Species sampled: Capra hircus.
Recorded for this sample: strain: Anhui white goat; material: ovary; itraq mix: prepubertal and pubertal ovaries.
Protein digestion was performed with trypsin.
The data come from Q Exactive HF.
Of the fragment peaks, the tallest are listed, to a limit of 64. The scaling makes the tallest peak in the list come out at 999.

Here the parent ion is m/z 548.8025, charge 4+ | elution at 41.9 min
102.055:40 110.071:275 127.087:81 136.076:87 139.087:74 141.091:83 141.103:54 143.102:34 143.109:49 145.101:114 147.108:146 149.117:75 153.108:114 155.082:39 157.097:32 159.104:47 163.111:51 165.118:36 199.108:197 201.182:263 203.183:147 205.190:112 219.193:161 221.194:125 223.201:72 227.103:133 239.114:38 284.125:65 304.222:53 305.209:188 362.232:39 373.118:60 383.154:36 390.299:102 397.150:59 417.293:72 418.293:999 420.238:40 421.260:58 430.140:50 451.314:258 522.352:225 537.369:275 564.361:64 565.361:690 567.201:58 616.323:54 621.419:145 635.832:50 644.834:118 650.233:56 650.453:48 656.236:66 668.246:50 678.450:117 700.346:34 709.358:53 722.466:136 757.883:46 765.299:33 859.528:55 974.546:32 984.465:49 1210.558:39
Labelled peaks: y1 = 451.314, y2 = 522.352, y3 = 621.419, y4 = 722.466, y5 = 859.528, y6 = 974.546, y8++ = 616.323, y9++ = 644.834, y10++ = 709.358, y11++ = 757.883, b1 = 418.293, b2 = 565.361, b3 = 678.450, y5-H2O++ = 421.260, y9-H2O++ = 635.832, y10-H2O++ = 700.346, a1 = 390.299, a2 = 537.369, a3 = 650.453, internal GP-CO = 127.087, internal GP = 155.082, internal PE-CO = 199.108, internal PE = 227.103, internal HT = 239.114, internal PEG = 284.125, E immonium = 102.055, H immonium = 110.071, cleaved tag = 305.209
Suggested sequence: [iTRAQ8plex]-LFLPEGPC[Carbamidomethyl]DHTVAK[iTRAQ8plex] (99%)
Modifications: an iTRAQ 8-plex tag on the N-terminus, carbamidomethylation on C8 and an iTRAQ 8-plex tag on K14
Theoretical neutral mass: 2191.1921 Da
Explained intensity: 63%
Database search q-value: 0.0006
Taxon: Capra hircus
Order not shown by the fragments: P7-C8